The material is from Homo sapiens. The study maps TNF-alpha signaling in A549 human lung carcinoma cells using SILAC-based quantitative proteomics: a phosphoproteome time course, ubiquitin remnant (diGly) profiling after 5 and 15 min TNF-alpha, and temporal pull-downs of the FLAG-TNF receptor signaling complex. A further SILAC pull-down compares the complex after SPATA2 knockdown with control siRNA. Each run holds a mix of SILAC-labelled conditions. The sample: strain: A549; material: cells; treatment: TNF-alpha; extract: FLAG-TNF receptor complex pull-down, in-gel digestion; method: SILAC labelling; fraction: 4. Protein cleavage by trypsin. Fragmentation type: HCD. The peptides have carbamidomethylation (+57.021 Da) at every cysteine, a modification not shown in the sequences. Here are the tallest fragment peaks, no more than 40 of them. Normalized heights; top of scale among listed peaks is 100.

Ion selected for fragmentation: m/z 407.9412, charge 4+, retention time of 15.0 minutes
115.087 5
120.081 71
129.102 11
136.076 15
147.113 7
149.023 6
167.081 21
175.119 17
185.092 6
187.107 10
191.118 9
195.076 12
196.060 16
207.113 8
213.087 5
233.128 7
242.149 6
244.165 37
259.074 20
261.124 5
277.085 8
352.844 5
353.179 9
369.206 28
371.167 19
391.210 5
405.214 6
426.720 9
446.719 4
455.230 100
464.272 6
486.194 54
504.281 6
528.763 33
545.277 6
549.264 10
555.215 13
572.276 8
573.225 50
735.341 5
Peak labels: 175.12 (y1) | 369.21 (y5^2) | 426.72 (y6^2) | 455.23 (y7^2) | 528.76 (y8^2) | 352.84 (y8^3) | 572.28 (y9^2) | 371.17 (b3) | 486.19 (b4) | 573.23 (b5) | 446.72 (y7-17^2) | 555.22 (b5-18) | 120.08 (imm. F) | 136.08 (imm. Y)
Putative peptide: [+42.0106]-RGDDSFGDKYRDR
Est. probability: 0.99
Could also be: none in contention
PTMs: acetylation on the N-terminus
Molecular formula: C67H101N23O25
Share of listed intensity explained: 63%
Organism: Homo sapiens
Precursor neutral mass: 1627.736 Da